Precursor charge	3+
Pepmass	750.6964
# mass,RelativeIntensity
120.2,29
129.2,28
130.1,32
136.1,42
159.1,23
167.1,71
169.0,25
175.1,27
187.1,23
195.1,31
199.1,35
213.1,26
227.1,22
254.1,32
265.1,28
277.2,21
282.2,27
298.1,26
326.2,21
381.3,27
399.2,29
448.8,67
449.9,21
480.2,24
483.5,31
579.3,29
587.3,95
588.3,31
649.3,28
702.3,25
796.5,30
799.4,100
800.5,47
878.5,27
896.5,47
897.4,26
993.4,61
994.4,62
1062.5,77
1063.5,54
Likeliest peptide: TPTVPDLPGVLPS[+79.9663]PPDGPEER, 98%
PTMs: phosphorylation on S13
Molecular formula: C96H153N24O36P
Error: +2.5 ppm
Matched intensity: 41%
Cleavages seen: 7 of 20
Source protein: Protein MTSS 1 (Mtss1, Q8R1S4)
Protein positions: 624-644
Assigned peaks: 175.1: y1 | 199.1: b2 | 282.2: b3-H2O | 381.3: b4-H2O | 399.2: b4 | 448.8: y8^2 | 483.5: y9-H3PO4^2 | 587.3: y5 | 588.3: y5 M+1 | 702.3: y6 | 799.4: y7 | 800.5: y7 M+1 | 896.5: y8 | 897.4: y8 M+1

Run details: Species: Mus musculus. Instrument | Orbitrap Fusion Lumos. Fragment m/z values are accurate only to about 0.5.